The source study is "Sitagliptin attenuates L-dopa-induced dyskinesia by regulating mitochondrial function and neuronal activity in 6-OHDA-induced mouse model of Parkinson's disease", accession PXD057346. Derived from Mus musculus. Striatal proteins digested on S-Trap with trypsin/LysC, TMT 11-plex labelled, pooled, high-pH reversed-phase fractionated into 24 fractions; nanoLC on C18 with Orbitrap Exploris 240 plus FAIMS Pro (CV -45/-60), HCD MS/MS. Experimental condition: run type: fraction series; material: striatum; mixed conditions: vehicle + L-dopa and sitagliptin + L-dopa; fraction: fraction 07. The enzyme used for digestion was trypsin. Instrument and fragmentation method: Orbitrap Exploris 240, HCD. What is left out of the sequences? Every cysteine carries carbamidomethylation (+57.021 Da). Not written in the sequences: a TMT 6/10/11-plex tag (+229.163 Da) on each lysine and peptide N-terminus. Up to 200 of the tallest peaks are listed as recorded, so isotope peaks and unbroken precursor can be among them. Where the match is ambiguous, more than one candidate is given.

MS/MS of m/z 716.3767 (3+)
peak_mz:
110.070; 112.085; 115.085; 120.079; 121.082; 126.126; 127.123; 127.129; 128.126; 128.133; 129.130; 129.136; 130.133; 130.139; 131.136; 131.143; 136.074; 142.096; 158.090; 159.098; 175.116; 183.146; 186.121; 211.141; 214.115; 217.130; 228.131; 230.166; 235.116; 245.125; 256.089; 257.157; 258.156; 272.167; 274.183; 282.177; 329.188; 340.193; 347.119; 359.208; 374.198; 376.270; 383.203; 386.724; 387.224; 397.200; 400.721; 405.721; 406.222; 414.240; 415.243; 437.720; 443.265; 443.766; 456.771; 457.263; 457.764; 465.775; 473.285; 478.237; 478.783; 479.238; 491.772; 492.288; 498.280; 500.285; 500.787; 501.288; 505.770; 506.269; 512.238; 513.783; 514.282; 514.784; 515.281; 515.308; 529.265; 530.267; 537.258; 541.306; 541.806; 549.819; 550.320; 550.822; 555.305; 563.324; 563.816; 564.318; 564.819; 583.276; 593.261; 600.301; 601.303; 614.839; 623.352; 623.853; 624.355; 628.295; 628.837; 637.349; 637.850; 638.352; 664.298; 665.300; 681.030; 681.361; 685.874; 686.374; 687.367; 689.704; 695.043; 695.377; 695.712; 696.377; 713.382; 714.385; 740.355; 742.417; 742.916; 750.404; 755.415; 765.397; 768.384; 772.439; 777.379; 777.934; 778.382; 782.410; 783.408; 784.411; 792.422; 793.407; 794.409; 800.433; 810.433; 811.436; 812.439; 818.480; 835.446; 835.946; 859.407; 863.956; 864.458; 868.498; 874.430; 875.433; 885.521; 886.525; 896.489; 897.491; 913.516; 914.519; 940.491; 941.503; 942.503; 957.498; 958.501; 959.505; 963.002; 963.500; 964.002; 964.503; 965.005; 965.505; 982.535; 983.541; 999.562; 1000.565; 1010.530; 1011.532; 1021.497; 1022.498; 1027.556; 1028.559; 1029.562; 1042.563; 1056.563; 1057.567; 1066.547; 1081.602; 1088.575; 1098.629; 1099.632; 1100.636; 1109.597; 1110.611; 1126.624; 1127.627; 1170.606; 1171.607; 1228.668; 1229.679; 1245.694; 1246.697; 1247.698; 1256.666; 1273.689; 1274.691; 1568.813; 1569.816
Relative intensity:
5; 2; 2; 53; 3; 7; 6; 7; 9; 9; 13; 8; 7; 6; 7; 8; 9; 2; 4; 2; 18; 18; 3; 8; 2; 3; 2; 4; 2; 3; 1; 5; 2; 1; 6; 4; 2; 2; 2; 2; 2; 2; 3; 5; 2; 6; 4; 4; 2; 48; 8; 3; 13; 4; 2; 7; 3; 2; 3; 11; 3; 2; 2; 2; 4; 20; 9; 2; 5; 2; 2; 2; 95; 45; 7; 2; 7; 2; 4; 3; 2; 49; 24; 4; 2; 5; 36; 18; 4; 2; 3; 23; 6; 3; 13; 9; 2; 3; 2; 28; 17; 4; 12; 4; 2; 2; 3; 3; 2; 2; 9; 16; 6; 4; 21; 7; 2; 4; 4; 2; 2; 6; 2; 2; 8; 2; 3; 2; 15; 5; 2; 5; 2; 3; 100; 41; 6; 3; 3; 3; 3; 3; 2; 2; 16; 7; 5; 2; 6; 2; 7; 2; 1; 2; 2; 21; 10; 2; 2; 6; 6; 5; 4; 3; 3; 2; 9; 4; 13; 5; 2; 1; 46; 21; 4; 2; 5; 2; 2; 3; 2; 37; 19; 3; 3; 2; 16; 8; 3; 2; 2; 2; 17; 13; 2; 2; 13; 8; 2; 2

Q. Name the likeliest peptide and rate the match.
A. {"ERPTSLNVFPLADGM[Oxidation]VR": "almost certain"}

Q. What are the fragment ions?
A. 112.085 imm R-17 | 120.079 imm F | 121.082 imm F iso1 | 126.126 reporter ion | 127.123 reporter ion | 127.129 reporter ion | 128.126 reporter ion | 128.133 reporter ion | 129.130 reporter ion | 129.136 reporter ion | 130.133 reporter ion | 130.139 reporter ion | 131.136 reporter ion | 131.143 reporter ion | 158.090 y1-17 | 175.116 y1 | 183.146 int. PL-28 | 186.121 int. NV-28 | 211.141 int. PL | 214.115 int. NV | 217.130 int. FP-28 | 228.131 int. LN | 230.166 intact tag | 245.125 int. FP | 257.157 y2-17 | 258.156 b2^2 | 274.183 y2 | 282.177 int. PLA | 359.208 b1 | 397.200 int. PLAD | 400.721 b5^2 | 405.721 y8-64^2 | 406.222 y8-64^2 iso1 | 414.240 y4-64 | 415.243 y4-64 iso1 | 437.720 y8^2 | 457.263 b6^2 | 457.764 b6^2 iso1 | 478.237 y4 | 479.238 y4 iso1 | 498.280 b2-17 | 505.770 b7-17^2 | 506.269 b7-17^2 iso1 | 514.282 b7^2 | 514.784 b7^2 iso1 | 515.281 b7^2 iso2 | 515.308 b2 | 529.265 y5-64 | 530.267 y5-64 iso1 | 555.305 b8-17^2 | 563.816 b8^2 | 564.318 b8^2 iso1 | 564.819 b8^2 iso2 | 593.261 y5 | 600.301 y6-64 | 601.303 y6-64 iso1 | 628.837 b9-17^2 | 637.349 b9^2 | 637.850 b9^2 iso1 | 638.352 b9^2 iso2 | 664.298 y6 | 665.300 y6 iso1 | 685.874 b10^2 | 686.374 b10^2 iso1 | 695.043 p-64^3 | 695.377 p-64^3 iso1 | 695.712 p-64^3 iso2 | 713.382 y7-64 | 714.385 y7-64 iso1 | 742.417 b11^2 | 742.916 b11^2 iso1 | 768.384 y14^2 | 772.439 a5 | 777.379 y7 | 777.934 b12^2 | 778.382 y7 iso1 | 783.408 b5-17 | 784.411 b5-17 iso1 | 800.433 b5 | 810.433 y8-64 | 811.436 y8-64 iso1 | 812.439 y8-64 iso2 | 835.446 b13^2 | 835.946 b13^2 iso1 | 863.956 b14^2 | 864.458 b14^2 iso1 | 874.430 y8 | 875.433 y8 iso1 | 885.521 a6 | 886.525 a6 iso1 | 896.489 b6-17 | 897.491 b6-17 iso1 | 913.516 b6 | 914.519 b6 iso1 | 957.498 y9-64 | 958.501 y9-64 iso1 | 959.505 y9-64 iso2 | 999.562 a7 | 1000.565 a7 iso1 | 1010.530 b7-17 | 1011.532 b7-17 iso1 | 1021.497 y9 | 1022.498 y9 iso1 | 1027.556 b7 | 1028.559 b7 iso1 | 1029.562 b7 iso2 | 1056.563 y10-64 | 1057.567 y10-64 iso1 | 1098.629 a8 | 1099.632 a8 iso1 | 1100.636 a8 iso2 | 1109.597 b8-17 | 1126.624 b8 | 1127.627 b8 iso1 | 1170.606 y11-64 | 1171.607 y11-64 iso1 | 1245.694 a9 | 1246.697 a9 iso1 | 1247.698 a9 iso2 | 1256.666 b9-17 | 1273.689 b9 | 1274.691 b9 iso1 | 1568.813 y15-64 | 1569.816 y15-64 iso1

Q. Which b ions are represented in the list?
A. b1, b2, b5, b6, b7, b8, b9, b10, b11, b12, b13 and b14.

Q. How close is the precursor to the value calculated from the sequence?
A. From the calculated m/z, 716.3875, an error of -15.1 ppm follows.

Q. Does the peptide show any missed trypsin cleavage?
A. Missed cleavages: none.